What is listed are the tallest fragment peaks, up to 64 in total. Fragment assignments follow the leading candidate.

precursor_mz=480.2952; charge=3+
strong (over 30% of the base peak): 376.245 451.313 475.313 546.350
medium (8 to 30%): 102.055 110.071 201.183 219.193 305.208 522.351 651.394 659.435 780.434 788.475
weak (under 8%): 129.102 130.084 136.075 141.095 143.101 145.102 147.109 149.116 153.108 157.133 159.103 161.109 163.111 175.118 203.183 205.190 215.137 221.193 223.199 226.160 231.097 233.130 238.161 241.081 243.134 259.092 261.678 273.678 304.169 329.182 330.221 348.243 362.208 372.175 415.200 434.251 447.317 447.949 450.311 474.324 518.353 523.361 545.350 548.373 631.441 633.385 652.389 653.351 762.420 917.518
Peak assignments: [(451.313, "y1 +K(+304.21)"), (226.160, "y1²⁺"), (522.351, "y2 +A"), (261.678, "y2²⁺"), (651.394, "y3 +E"), (780.434, "y4 +E"), (376.245, "b1 +(+304.21)-A"), (475.313, "b2 +V"), (546.350, "b3 +A"), (659.435, "b4 +I"), (788.475, "b5 +E"), (917.518, "b6 +E"), (633.385, "y3-H2O"), (762.420, "y4-H2O"), (447.317, "a2"), (518.353, "a3"), (631.441, "a4"), (215.137, "internal IE-CO"), (231.097, "internal EE-CO"), (241.081, "internal EE-H2O"), (243.134, "internal IE"), (259.092, "internal EE"), (372.175, "internal IEE"), (102.055, "imm. E"), (305.208, "cleaved tag")]
Match: (+304.21)-AVAIEEAK(+304.21)
Probability correct: 0.99
Elemental formula: C50[13C]14H111N15[15N]2O19
Theoretical neutral mass: 1437.8653 Da
Error: -1.0 ppm
Matched intensity: 68%
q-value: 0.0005
Protein: 60S ribosomal protein L7a (PHATRDRAFT_23079, B7GA10)
Location: 244-251
Order taken from the database: none

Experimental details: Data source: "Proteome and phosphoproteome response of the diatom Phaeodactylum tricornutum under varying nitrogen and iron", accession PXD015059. Origin (species): Phaeodactylum tricornutum. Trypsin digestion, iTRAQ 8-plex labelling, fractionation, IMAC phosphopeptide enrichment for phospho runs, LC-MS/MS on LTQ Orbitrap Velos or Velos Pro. Sample details: material: cells. The digesting enzyme was trypsin. Which instrument? LTQ Orbitrap Velos.